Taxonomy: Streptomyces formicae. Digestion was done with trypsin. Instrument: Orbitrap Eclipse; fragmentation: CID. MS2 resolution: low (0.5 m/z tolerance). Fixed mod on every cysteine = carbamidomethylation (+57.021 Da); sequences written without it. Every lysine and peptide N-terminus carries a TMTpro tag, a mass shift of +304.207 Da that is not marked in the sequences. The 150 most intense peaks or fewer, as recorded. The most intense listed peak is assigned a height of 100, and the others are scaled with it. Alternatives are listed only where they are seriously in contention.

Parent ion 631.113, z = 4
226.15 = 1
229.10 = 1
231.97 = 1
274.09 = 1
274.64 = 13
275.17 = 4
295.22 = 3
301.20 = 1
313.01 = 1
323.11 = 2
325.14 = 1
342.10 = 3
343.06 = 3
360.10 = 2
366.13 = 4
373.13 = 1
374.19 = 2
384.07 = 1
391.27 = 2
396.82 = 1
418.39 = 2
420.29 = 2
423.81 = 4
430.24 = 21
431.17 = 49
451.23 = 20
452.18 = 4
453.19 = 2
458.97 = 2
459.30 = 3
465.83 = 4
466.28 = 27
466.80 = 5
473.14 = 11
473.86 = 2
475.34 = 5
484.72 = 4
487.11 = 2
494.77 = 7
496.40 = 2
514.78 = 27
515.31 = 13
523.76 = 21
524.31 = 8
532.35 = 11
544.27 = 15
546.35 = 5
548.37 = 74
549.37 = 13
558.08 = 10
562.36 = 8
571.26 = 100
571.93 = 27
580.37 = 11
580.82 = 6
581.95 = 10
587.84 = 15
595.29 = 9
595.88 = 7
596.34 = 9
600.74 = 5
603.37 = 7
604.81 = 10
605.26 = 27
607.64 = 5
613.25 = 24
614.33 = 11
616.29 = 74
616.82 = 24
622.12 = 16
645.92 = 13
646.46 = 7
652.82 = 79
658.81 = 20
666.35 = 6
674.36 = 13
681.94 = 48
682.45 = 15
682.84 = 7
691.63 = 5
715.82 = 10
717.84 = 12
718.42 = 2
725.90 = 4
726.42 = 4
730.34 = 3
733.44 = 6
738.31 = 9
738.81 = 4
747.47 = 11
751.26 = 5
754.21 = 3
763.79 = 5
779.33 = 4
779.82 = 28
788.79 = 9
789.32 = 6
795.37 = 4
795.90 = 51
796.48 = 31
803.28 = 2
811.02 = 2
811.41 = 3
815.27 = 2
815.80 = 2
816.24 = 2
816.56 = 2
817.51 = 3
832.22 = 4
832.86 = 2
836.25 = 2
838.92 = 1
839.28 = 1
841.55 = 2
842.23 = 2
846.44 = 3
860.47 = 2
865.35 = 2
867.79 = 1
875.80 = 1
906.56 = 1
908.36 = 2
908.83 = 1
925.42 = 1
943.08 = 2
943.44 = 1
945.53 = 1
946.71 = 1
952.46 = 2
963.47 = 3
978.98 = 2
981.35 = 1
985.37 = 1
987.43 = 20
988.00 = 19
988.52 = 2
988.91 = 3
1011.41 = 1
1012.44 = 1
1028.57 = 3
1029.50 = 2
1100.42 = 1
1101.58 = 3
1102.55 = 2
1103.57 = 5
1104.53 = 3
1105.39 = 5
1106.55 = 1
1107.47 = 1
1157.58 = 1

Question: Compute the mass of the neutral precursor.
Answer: Neutral mass: 2520.423 Da; formula: (m/z − 1.00728) × 4.

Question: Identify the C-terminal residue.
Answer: Lysine (K).

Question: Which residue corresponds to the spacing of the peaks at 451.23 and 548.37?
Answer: The residue matching the gap of 97.14 is proline (P), residue mass 97.05.

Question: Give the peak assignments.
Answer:
451.23	y1 +K
548.37	y2 +P
466.28	y6++
587.84	y8++ +SR
616.29	y9++ +G
681.94	y10++ +M
738.31	y11++ +L
788.79	y12++ +T
475.34	b2 +AV
733.44	b4 +EE
846.44	b5 +I
645.92	b9++
674.36	b10++ +G
717.84	b11++ +S
795.90	b12++ +R
987.43	b16++
1028.57	b7-H2O
452.18	y1 isotope
549.37	y2 isotope
1029.50	b7-H2O isotope

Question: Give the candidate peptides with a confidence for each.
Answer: AVEEIVTLMGSRPQSAPK 0.98

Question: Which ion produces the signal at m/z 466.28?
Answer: The peak at m/z 466.28 is assigned to y6++, which represents the last 6 residues (PQSAPK), charge 2+.

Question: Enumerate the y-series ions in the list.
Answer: y1, y2, y6, y8, y9, y10, y11 and y12.

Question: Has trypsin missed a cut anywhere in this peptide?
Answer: None.

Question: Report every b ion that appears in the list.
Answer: b2, b4, b5, b9, b10, b11, b12 and b16.